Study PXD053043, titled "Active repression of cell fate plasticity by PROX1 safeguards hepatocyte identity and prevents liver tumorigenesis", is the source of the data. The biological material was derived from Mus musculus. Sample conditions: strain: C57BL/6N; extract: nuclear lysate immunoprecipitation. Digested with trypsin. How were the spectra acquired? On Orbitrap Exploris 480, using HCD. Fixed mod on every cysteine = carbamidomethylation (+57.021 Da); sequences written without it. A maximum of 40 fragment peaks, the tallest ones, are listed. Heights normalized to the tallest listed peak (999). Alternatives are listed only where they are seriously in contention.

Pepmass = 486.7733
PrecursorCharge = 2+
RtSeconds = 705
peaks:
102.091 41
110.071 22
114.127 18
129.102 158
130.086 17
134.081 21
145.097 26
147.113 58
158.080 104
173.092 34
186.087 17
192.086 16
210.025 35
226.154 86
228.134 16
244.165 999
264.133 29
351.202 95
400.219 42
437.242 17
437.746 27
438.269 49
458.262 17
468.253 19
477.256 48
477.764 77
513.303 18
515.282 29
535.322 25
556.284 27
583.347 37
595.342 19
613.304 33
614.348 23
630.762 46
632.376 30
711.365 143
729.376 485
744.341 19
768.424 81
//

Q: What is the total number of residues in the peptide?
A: Number of residues: 9.

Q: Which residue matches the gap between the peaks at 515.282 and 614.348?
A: A residue mass of 99.068, that of valine (V), matches the observed gap of 99.066.

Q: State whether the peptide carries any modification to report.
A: None.

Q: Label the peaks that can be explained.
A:
  147.11 y1
  244.17 y2
  458.26 b4
  515.28 b5
  614.35 b6
  729.38 b7
  129.10 y1-H2O
  130.09 y1-NH3
  226.15 y2-H2O
  711.37 b7-H2O
  477.76 prec-H2O++
  400.22 int KGVD

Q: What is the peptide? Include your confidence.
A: ESLKGVDPK - 99%